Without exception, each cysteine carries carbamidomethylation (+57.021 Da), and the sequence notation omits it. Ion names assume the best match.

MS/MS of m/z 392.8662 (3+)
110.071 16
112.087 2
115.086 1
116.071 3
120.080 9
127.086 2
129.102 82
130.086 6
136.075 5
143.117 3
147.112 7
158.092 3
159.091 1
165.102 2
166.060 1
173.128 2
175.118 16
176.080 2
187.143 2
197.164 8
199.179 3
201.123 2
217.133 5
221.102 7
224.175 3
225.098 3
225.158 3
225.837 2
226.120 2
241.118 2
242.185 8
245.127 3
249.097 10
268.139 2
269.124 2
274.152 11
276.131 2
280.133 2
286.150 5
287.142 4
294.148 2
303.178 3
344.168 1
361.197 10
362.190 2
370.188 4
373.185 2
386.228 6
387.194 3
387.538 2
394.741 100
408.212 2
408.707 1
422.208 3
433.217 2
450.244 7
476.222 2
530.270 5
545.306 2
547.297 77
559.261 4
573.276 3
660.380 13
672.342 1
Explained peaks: 110.071 -> imm H, 175.118 -> y(1), 249.097 -> b(2), 361.197 -> y(2), 221.102 -> a(2), 287.142 -> y(4)++, 158.092 -> y(1)-NH3, 573.276 -> y(4), 387.194 -> p-NH3+++, 112.087 -> imm R-NH3, 294.148 -> b(5)-NH3++, 408.212 -> y(6)++, 476.222 -> y(3), 159.091 -> imm W
Peptide call: [Glu->pyro-Glu]-EHIKNPDWR
Estimated confidence: long shot, 35%
Precursor neutral mass: 1175.577 Da

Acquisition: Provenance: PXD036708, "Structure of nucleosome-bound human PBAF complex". Sample from Homo sapiens. Recorded for this sample: strain: Expi293F; material: purified recombinant PBAF complex bound to acetylated nucleosome; treatment: DSS cross-linking with ADP-BeF3. enzyme=trypsin. Measured on Q Exactive (HCD).